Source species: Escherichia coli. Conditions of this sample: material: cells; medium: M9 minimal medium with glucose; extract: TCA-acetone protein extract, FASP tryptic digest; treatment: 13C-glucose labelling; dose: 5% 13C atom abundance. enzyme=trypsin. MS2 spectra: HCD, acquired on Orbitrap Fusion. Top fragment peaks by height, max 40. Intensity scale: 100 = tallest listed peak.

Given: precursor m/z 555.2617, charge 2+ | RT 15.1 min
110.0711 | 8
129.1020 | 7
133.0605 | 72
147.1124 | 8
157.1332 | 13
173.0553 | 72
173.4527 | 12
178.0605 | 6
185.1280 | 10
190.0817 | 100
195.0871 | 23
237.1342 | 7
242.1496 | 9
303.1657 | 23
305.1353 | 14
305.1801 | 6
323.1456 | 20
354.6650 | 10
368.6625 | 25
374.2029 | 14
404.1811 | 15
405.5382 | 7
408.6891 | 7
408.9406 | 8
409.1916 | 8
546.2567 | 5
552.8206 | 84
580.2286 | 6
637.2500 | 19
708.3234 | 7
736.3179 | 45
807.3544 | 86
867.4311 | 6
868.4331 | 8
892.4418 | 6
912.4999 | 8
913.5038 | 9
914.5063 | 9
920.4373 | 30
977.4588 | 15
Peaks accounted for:
133.0605,y1
190.0817,y2
303.1657,y3
374.2029,y4
323.1456,b3
580.2286,b5
637.2500,b6
736.3179,b7
368.6625,b7(2+)
807.3544,b8
404.1811,b8(2+)
920.4373,b9
977.4588,b10
173.0553,y2-NH3
305.1353,b3-H2O
708.3234,a7
892.4418,a9
546.2567,p-H2O(2+)
157.1332,int(AI-CO)
185.1280,int(AI)
242.1496,int(AIG)
110.0711,imm. H
Top candidate: HANPC(cam)GVAIGN
ID confidence: 0.99
Modified residues: carbamidomethylation on C5
Error: +0.4 ppm
Matched intensity: 72%
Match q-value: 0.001
Protein: Bifunctional purine biosynthesis protein PurH (purH, Q8X611)
Residues: 288-298
Organism: Escherichia coli
Measured neutral mass: 1108.509 Da